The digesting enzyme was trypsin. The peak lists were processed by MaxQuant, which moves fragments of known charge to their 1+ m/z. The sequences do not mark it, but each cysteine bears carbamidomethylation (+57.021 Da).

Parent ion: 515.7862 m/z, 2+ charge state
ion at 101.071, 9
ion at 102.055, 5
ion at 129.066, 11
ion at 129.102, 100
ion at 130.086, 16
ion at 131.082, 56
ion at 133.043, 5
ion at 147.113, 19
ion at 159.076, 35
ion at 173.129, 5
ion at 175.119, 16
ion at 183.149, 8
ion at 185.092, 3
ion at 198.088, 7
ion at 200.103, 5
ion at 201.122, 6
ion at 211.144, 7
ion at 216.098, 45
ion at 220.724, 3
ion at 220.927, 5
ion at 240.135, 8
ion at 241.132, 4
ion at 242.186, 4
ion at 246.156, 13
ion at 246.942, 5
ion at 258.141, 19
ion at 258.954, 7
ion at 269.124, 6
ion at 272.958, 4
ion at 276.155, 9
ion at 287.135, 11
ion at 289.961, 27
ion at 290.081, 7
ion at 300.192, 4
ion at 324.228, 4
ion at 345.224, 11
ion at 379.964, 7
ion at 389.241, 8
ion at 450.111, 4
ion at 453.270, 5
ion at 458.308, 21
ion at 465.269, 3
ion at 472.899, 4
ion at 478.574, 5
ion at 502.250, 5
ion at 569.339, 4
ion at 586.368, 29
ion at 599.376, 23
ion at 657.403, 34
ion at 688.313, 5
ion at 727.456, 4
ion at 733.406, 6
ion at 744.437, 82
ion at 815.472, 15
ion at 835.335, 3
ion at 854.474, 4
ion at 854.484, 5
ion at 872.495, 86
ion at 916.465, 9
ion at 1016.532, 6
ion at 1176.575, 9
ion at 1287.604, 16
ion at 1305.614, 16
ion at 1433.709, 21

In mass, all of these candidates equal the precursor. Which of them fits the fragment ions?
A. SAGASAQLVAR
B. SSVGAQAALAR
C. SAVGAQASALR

Select A (SAGASAQLVAR). Matched b and y ions per candidate: 12 for A, 2 for B and 4 for C.

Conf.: 99%
Assignments: 872.495 y9, 744.437 y7, 131.082 a2, 216.098 b3, 159.076 b2, 657.403 y6, 586.368 y5, 458.308 y4, 175.119 y1, 815.472 y8, 246.156 y2, 129.066 internal AG, 287.135 b4, 345.224 y3, 101.071 immonium Q, 198.088 b3-H2O, 269.124 b4-H2O, 854.484 y9-H2O, 200.103 internal AQ, 569.339 y5-NH3